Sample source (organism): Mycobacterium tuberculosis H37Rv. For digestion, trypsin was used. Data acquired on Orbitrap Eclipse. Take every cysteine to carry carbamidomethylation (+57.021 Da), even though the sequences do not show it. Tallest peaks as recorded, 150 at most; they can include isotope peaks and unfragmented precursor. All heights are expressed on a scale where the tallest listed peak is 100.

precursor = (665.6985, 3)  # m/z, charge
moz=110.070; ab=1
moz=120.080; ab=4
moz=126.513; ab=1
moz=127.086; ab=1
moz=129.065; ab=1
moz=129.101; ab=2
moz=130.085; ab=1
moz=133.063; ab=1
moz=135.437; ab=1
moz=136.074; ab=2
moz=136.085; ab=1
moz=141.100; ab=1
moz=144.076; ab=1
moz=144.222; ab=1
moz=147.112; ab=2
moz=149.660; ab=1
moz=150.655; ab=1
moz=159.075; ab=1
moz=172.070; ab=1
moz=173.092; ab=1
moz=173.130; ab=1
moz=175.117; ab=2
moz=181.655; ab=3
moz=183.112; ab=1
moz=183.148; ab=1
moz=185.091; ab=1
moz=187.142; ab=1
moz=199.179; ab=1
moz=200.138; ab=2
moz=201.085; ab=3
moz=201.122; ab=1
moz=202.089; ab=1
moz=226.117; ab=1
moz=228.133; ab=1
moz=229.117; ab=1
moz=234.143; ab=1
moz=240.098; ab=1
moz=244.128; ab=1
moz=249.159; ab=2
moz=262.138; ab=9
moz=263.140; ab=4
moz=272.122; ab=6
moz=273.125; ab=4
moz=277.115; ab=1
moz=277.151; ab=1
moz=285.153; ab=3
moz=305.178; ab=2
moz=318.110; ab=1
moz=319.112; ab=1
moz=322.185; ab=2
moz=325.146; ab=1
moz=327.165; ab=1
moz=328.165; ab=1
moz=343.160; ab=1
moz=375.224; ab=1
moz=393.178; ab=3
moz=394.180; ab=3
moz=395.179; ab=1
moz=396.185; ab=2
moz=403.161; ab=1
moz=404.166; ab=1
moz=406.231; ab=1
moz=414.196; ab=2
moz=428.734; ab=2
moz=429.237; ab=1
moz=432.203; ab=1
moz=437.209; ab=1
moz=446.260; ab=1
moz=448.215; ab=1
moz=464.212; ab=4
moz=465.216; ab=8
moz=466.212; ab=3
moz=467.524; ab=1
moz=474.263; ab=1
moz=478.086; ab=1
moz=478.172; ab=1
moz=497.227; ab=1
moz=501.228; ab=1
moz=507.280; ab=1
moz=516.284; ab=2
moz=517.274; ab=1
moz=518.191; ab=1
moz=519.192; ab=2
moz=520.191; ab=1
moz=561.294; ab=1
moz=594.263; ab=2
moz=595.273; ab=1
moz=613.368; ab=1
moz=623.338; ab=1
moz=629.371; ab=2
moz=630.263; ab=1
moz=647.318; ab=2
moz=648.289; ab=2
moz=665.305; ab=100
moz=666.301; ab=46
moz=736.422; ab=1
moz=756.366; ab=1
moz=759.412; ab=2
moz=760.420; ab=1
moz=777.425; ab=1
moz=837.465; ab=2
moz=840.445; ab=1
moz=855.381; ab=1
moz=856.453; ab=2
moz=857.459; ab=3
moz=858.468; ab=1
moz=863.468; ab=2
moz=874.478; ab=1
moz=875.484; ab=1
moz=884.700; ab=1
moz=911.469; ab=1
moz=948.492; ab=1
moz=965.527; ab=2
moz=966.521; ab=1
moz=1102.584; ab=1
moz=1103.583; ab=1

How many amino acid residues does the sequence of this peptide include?
17 amino acid residues.

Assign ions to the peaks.
120.08 Imm-F | 129.10 y(1)-H2O+ | 130.09 y(1)-NH3+ | 136.07 Imm-Y | 144.08 a(2)+ | 147.11 y(1)+ | 172.07 b(2)+ | 244.13 y(2)-H2O+ | 262.14 y(2)+ | 263.14 y(2)+ iso1 | 285.15 b(3)+ | 375.22 y(3)+ | 448.22 b(4)+ | 474.26 y(8)-H2O++ | 561.29 b(5)+ | 623.34 y(5)+ | 736.42 y(6)+ | 837.47 y(7)+ | 948.49 y(8)-NH3+ | 965.53 y(8)+

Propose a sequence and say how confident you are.
1) NGIYIIDLQQTLTFIDK (0.99)